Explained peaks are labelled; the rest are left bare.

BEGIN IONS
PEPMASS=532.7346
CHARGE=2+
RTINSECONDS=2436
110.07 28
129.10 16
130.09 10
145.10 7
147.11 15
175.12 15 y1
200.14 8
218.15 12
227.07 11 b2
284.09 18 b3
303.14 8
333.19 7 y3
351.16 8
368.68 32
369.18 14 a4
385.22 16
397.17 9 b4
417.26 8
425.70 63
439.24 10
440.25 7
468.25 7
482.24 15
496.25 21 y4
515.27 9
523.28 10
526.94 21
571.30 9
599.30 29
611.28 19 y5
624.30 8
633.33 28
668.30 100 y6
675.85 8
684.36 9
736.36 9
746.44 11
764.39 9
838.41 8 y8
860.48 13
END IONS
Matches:
- EN(-17.03)GLGDYTGR	leaning, 75%
Precursor neutral mass: 1063.455 Da

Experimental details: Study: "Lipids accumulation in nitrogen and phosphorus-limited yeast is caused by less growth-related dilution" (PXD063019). Organisms in this study: Yarrowia lipolytica and Rhodotorula toruloides. Proteins were subjected to digestion with trypsin. Precursors were fragmented using HCD.